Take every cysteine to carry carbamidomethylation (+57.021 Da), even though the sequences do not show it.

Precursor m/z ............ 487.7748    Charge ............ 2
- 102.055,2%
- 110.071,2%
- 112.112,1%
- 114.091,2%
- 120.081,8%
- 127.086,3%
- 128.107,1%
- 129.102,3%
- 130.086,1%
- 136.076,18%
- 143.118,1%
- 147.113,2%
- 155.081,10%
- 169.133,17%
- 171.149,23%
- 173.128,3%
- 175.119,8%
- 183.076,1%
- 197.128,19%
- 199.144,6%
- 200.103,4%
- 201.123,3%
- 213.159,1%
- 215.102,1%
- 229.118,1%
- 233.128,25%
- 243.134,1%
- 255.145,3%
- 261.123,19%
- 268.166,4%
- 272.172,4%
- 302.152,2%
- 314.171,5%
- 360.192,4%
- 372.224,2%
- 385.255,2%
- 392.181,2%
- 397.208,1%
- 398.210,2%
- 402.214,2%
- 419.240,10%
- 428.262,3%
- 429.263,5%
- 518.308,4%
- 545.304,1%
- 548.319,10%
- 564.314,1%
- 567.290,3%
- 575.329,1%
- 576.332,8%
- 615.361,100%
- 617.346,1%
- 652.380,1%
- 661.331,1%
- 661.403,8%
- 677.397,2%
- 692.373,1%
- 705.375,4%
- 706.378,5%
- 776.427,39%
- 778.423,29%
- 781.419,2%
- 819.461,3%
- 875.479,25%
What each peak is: y1 at 175.119, y3 at 419.240, y4 at 518.308, y5 at 615.361, y6 at 778.423, y7 at 875.479, b2 at 197.128, b3 at 360.192, y3-NH3 at 402.214, a2 at 169.133, int(PY-CO) at 233.128, int(PY) at 261.123, immonium F at 120.081, immonium Y at 136.076
Suggested sequence: VPYPVPFR
Est. probability: 98%
Mods: none
Formula: C49H71N11O10
Calculated monoisotopic mass: 973.5385 Da
Error: -3.6 ppm
Backbone bonds with an ion: 6 of 7
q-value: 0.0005

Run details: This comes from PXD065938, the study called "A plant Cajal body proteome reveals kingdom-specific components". Biological source: Nicotiana benthamiana. Sample details: material: leaf nuclear fractions and isolated Cajal bodies; extract: fluorescence-activated sorted nuclei and particles, crosslink reversed; method: label-free, Orbitrap Exploris 480, top20 HCD; pooled peak list. The enzyme used for digestion was trypsin. Fragment peaks have been charge-reduced to 1+ wherever their charge could be determined.